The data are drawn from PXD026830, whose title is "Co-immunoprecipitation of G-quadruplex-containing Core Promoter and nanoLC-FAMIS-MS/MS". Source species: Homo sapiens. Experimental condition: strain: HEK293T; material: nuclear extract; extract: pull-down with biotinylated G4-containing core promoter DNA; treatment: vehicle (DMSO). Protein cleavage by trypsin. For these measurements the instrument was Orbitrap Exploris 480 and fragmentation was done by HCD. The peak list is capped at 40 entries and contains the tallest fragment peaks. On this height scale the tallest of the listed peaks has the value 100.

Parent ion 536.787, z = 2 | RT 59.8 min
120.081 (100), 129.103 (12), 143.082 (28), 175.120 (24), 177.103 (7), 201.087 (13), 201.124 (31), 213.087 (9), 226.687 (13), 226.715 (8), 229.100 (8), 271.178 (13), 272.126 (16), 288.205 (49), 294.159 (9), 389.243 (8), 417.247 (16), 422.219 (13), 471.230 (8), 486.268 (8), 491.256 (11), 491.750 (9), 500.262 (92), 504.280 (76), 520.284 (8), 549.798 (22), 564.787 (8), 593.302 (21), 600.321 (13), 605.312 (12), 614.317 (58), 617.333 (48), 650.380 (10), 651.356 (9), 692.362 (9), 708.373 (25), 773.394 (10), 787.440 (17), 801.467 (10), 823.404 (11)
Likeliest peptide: AAEALPMLEK
Estimated probability: 80%
Precursor neutral mass: 1071.559 Da
Peak labels: y1-H2O = 129.103; b2 = 143.082; b3 = 272.126; y3 = 389.243; y4 = 520.284; y5-NH3 = 600.321; y5 = 617.333; y7 = 801.467